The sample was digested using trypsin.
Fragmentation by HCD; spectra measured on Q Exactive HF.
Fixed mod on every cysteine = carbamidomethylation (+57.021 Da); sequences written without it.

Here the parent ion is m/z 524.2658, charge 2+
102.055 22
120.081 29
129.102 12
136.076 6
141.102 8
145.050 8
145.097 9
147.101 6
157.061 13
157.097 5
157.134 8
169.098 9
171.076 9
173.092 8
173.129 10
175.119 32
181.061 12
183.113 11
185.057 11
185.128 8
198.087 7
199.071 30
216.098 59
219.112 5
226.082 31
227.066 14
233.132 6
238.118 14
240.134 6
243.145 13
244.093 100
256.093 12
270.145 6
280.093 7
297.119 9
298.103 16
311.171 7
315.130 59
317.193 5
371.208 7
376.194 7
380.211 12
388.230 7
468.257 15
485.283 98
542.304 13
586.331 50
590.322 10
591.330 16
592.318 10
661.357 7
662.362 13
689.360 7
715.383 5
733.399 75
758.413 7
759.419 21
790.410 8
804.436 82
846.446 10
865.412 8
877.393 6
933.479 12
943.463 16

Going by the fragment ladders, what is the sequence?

The uncharged mass of the precursor at m/z 524.2658 (2+) is 1046.517 Da.

y series from the C-terminal end, starting value H2O + H+ (19.018):
y1 175.119: +156.101 = R
y3 317.193: +142.074 = a gap consistent with A + A
y4 388.230: +71.037 = A
y5 485.283: +97.053 = P
y6 586.331: +101.048 = T
y7 733.399: +147.068 = F
y8 804.436: +71.037 = A
y9 933.479: +129.043 = E
What remains between the final y ion and the whole peptide (MH+)? 114.05 = N

Beginning at a proton (1.007), read the b ions from the N-terminus:
b2 244.093: +243.086 = possibly D + Q, or E + N, or G + W
b3 315.130: +71.037 = A

That gives NEAFTPA[142.074 Da]R; these steps do not settle the rest.

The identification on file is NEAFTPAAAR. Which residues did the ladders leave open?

The gap of 142.074 is AA, calculated 142.074.
Whole peptide: calculated 1046.515 Da, measured 1046.517.

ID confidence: 0.99
Labelled peaks: 175.119 y1, 317.193 y3, 388.230 y4, 485.283 y5, 243.145 y5^2, 586.331 y6, 733.399 y7, 804.436 y8, 933.479 y9, 244.093 b2, 315.130 b3, 371.208 y4-17, 468.257 y5-17, 715.383 y7-18, 226.082 b2-18, 227.066 b2-17, 297.119 b3-18, 298.103 b3-17, 216.098 a2, 141.102 internal PA-28, 169.098 internal PA, 219.112 internal AF, 240.134 internal PAA, 270.145 internal TPA, 311.171 internal PAAA, 102.055 immonium E, 120.081 immonium F